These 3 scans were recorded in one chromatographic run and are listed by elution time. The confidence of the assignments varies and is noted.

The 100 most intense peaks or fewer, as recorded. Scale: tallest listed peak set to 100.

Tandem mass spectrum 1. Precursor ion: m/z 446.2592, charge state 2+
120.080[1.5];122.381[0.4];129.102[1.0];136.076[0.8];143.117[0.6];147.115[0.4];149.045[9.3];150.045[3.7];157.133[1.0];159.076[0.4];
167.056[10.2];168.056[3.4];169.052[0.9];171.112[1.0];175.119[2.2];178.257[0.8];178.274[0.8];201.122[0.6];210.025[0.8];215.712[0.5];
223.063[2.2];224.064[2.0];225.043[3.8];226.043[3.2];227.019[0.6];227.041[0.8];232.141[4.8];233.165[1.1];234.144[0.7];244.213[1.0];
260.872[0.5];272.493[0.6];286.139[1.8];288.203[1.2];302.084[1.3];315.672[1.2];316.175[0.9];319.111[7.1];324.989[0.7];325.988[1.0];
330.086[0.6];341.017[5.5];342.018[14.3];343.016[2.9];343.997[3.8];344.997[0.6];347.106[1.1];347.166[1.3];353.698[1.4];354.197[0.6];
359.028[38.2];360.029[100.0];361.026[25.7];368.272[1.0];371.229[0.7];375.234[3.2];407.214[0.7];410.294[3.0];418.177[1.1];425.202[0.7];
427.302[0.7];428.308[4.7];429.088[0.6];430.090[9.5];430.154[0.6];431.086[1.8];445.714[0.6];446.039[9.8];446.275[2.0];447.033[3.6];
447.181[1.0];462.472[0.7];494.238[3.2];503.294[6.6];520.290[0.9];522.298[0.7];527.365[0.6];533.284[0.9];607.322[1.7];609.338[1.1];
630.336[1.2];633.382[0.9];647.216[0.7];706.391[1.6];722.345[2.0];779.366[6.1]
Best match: no reliable match

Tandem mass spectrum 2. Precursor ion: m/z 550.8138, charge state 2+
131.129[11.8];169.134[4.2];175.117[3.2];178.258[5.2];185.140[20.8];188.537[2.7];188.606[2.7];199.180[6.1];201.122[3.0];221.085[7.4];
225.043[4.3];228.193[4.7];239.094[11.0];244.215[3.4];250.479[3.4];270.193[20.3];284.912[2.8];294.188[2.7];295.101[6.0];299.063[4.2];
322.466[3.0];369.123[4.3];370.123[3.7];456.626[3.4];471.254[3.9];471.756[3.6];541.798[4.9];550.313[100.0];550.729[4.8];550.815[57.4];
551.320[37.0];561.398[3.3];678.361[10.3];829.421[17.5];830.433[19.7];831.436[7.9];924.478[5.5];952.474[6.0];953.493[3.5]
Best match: no peptide assigned

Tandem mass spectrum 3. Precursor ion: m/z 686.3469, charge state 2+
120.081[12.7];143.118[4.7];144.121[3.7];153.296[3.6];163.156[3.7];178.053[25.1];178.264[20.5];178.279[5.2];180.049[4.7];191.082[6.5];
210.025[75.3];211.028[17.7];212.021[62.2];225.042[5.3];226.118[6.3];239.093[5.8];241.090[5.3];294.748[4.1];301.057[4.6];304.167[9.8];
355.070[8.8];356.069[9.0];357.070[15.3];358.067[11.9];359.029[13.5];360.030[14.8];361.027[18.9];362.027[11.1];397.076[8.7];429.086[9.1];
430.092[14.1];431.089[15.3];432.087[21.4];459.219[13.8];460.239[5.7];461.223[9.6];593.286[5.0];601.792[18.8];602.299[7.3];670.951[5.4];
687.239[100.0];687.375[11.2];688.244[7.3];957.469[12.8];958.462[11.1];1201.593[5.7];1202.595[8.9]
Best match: no peptide assigned

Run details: Derived from Mus musculus. Sample conditions: material: testis; time: adult; extract: 80S ribosome (monosome) proteins. The protease used was trypsin. For these measurements the instrument was Orbitrap Fusion Lumos and fragmentation was done by HCD.